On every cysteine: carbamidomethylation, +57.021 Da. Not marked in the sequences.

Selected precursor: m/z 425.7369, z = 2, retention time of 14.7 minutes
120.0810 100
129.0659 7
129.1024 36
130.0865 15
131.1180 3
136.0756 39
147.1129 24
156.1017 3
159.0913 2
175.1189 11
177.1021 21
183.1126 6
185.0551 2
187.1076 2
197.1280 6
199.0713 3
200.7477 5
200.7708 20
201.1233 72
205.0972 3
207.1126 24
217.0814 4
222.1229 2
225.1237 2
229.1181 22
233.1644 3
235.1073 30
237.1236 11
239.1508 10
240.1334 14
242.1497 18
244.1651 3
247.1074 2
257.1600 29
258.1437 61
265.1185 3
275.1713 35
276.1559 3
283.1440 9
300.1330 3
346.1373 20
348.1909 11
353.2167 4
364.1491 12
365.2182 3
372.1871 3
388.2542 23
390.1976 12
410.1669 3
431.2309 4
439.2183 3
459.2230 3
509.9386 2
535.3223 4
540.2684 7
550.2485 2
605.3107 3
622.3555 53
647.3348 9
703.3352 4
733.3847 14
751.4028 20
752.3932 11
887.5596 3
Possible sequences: {"VESFIQK": "99%"}
Monoisotopic mass: 849.4596 Da; Precursor mass error: -0.4 ppm; Backbone bonds with an ion: 6 of 6; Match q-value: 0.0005; Measured neutral mass: 849.459 Da; Stretches of unproven order: none
Annotated peaks: [(120.0810, "Imm-F"), (129.1024, "y1-H2O"), (130.0865, "y1-NH3"), (147.1129, "y1"), (199.0713, "internal ES-H2O"), (201.1233, "a2"), (207.1126, "internal SF-CO"), (217.0814, "internal ES"), (229.1181, "b2"), (235.1073, "internal SF"), (242.1497, "internal IQ"), (257.1600, "y2-H2O"), (258.1437, "y2-NH3"), (275.1713, "y2"), (346.1373, "internal ESF-H2O"), (348.1909, "internal SFI"), (364.1491, "internal ESF"), (388.2542, "y3"), (535.3223, "y4"), (622.3555, "y5"), (733.3847, "y6-H2O"), (751.4028, "y6")]

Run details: Source organism: Apis mellifera. Digestion of the proteins employed trypsin. The instrument was Q Exactive.